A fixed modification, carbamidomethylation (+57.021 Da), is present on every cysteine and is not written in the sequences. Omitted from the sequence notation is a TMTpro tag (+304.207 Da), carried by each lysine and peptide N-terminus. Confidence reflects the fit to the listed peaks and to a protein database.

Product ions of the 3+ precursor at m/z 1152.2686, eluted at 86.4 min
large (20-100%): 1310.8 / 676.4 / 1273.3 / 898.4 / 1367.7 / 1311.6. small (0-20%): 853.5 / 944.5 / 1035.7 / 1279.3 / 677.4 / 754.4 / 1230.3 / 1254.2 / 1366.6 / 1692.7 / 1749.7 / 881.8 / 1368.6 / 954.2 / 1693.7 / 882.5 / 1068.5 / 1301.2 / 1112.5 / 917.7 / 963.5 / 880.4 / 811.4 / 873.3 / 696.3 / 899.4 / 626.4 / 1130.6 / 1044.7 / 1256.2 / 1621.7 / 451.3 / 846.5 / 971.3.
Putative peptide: VGEAGLLSVDCSEAGPGALGLEAVSDSGTK
Confidence in the match: 90%
Formula: C134[13C]14H246N34[15N]4O53S | Precursor mass error: +1.3 ppm | Bond coverage: 12 of 29 | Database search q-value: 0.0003 | Protein match: Filamin-B (FLNB, O75369) | Protein positions: 1148-1177 | Organism: Homo sapiens | Neutral mass: 3453.784 Da | Order not fixed by the main ion series: V1-L7, S8-V9, D10-E13, P16-L19, L21-E22, A23-V24, S27-T29
Matched peaks: {"y1+": 451.3, "y4+": 696.3, "y5+": 811.4, "y15++": 853.5, "y6-H2O+": 880.4, "y16++": 881.8, "y6+": 898.4, "y6+ isotope": 899.4, "y17++": 917.7, "b7+": 944.5, "b19-H2O++": 1035.7, "b19++": 1044.7, "y8+": 1068.5, "b9-H2O+": 1112.5, "b9+": 1130.6, "y23++": 1256.2, "b24++": 1279.3, "y10+": 1310.8, "y11+": 1367.7, "y11+ isotope": 1368.6, "b13+": 1621.7, "b14+": 1692.7, "b14+ isotope": 1693.7, "b15+": 1749.7}

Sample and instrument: The sample comes from Homo sapiens. Peptides were generated by digestion with trypsin. The instrument in this experiment was Orbitrap Eclipse; ions were fragmented by CID. Expect fragment mass errors of up to 0.5 m/z.